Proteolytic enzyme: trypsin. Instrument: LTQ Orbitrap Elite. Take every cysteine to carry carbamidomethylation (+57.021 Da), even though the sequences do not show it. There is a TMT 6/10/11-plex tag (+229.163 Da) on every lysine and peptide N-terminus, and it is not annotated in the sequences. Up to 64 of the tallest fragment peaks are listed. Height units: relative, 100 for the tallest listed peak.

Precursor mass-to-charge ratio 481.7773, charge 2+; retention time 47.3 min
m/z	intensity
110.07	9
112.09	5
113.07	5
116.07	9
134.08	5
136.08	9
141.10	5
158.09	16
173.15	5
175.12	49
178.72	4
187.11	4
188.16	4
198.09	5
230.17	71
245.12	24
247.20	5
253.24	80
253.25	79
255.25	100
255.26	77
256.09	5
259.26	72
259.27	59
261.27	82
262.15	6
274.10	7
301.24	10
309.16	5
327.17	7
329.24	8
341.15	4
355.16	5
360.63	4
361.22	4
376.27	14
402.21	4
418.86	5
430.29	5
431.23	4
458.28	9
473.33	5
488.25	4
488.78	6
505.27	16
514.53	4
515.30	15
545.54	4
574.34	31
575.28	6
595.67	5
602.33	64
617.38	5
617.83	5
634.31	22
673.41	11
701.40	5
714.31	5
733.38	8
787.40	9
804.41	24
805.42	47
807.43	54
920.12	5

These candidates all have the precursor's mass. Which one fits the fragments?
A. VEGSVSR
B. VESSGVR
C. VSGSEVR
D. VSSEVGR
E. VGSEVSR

Final answer: A, VEGSVSR. Matching b and y ions: 10 for A, 5 for B, 3 for C, 3 for D and 7 for E.

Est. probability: 0.99
Assigned peaks:
| m/z | ion |
|---|---|
| 230.17 | tag ion |
| 602.33 | b4 |
| 175.12 | y1 |
| 574.34 | a4 |
| 245.12 | y2-NH3 |
| 634.31 | y6 |
| 505.27 | y5 |
| 158.09 | y1-NH3 |
| 515.30 | b3 |
| 673.41 | a5 |
| 301.24 | a1 |
| 458.28 | b2 |
| 329.24 | b1 |
| 274.10 | EGS internal |
| 262.15 | y2 |
| 701.40 | b5 |
| 430.29 | a2 |
| 112.09 | R-NH3 immonium |
| 256.09 | EGS-H2O internal |
| 361.22 | y3 |
| 431.23 | y4-NH3 |
| 488.25 | y5-NH3 |